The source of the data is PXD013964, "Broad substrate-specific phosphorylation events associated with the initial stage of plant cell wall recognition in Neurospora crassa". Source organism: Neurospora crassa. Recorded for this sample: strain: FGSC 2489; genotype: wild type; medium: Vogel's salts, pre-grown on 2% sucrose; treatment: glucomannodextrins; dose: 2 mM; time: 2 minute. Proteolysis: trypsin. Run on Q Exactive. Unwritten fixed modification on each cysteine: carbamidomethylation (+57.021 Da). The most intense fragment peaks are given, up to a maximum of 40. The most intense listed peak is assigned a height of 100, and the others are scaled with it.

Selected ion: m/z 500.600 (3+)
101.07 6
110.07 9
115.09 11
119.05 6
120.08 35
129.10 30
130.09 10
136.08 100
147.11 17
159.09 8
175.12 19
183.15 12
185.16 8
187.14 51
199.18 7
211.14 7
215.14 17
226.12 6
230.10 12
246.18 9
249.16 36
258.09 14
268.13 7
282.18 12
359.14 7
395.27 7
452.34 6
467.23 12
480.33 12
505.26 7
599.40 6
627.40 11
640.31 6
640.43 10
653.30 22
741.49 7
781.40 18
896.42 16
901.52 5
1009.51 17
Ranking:
1) YLTILDKWYER, very high, 99%
Modified residues: none; Molecular formula: C72H106N16O19; Calculated mass: 1498.7820 Da; Share of listed intensity explained: 52%; Backbone bonds with an ion: 6 of 10
Peak assignments:
136.08	imm Y
187.14	internal LT-CO
249.16	a2
653.30	y4
175.12	y1
781.40	y5
1009.51	y7
215.14	internal LT
896.42	y6
467.23	y3
159.09	imm W
505.26	y7++